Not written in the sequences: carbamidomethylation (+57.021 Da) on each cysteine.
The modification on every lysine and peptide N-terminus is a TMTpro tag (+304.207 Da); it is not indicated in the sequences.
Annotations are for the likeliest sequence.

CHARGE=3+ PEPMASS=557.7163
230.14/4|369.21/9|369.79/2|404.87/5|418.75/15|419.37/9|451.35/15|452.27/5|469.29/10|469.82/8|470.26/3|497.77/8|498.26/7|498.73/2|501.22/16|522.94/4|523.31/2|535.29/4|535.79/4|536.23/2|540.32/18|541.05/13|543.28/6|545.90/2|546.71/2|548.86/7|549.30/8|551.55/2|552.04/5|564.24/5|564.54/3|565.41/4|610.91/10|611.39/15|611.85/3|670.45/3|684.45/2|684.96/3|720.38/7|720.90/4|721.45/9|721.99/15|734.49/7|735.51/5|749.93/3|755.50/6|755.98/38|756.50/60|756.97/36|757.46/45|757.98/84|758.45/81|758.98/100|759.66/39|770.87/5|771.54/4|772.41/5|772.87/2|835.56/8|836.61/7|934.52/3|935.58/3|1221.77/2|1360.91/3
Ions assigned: y1+ at 451.35, y2+ at 564.54, y4+ at 734.49, y5+ at 835.56, y6+ at 934.52, b1++ at 369.21, b3++ at 469.29, b4++ at 497.77, b6++ at 611.39, b2++ or y5++ at 418.75, y1+ iso1 at 452.27
Possible peptides:
1. KVTGLIK [strong, 90%]
PTMs: only the fixed ones; Elemental formula: C59[13C]21H142N12[15N]6O18; Precursor mass error: -0.3 ppm; Intensity explained: 12%; Bond coverage: 6 of 6; Observed mass: 1670.127 Da

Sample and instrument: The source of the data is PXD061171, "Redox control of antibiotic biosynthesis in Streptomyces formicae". Taxonomy: Streptomyces formicae. Sample details: material: whole-cell biomass; medium: SFM agar; time: 5 days growth. Proteins were proteolysed with trypsin. Acquired on Orbitrap Eclipse with CID. The fragment scans are low resolution (about ±0.5 m/z).